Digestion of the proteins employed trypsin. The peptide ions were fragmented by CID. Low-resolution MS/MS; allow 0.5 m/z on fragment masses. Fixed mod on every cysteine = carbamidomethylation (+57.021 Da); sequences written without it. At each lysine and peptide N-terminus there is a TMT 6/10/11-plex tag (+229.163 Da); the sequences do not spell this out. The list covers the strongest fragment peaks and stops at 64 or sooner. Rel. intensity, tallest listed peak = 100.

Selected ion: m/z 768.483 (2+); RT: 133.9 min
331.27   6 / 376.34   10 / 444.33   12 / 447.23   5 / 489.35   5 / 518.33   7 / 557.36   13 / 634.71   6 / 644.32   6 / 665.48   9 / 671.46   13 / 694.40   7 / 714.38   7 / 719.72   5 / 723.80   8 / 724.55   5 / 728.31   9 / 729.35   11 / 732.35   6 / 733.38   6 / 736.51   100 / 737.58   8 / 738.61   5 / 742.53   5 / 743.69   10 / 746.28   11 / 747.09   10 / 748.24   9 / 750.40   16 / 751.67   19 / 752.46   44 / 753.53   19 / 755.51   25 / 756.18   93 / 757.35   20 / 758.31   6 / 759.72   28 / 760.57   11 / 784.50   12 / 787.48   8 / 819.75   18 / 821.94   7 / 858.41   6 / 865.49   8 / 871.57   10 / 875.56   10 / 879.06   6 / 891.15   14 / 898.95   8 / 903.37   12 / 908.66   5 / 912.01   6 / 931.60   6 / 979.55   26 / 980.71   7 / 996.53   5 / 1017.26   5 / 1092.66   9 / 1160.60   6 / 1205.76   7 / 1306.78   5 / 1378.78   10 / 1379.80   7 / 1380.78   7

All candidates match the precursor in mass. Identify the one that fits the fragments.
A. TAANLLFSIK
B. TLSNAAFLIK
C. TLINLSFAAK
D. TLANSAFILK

TLINLSFAAK, candidate C. Matching b and y ions: 6 for A, 9 for B, 16 for C and 8 for D.

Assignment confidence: confident
Fragment assignments: b1 = 331.27; y1 = 376.34; b2 = 444.33; y2 = 447.23; y3 = 518.33; b3 = 557.36; y4 = 665.48; b4 = 671.46; y5 = 752.46; y5+i = 753.53; parent-18(2+) = 759.72; b5 = 784.50; y6 = 865.49; b6 = 871.57; y7 = 979.55; y7+i = 980.71; y8 = 1092.66; b9 = 1160.60; y9 = 1205.76